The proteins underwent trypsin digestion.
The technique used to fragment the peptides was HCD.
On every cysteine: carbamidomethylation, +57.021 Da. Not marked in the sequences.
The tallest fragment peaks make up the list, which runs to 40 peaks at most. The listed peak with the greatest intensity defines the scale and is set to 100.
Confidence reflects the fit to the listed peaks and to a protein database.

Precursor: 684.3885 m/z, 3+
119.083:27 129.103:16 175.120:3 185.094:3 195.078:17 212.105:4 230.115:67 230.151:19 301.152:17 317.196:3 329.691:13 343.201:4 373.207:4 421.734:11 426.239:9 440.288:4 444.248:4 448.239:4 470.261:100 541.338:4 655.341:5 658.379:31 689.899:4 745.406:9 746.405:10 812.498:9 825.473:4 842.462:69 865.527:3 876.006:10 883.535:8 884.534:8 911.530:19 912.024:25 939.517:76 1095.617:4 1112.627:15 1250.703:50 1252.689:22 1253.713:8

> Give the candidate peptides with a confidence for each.
1) TQATGLTKPTLPPSPLMAAR | 99%

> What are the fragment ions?
y1 175.120, int. PS 185.094, b2-H2O 212.105, b2 230.115, int. TK 230.151, b3 301.152, y3 317.196, y6^2+ 329.691, int. ATGL 343.201, y7^2+ 373.207, y8^2+ 421.734, int. LTKP 440.288, y4 448.239, y9^2+ 470.261, b7-H2O 655.341, y6 658.379, y13^2+ 689.899, y7 745.406, y16^2+ 825.473, y8 842.462, y17^2+ 876.006, y18^2+ 911.530, y18^2+ isotope 912.024, y9 939.517, b11-NH3 1095.617, y12 1250.703

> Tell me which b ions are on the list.
b2 and b3.

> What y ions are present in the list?
y1, y3, y4, y6, y7, y8, y9, y12, y13, y16, y17 and y18.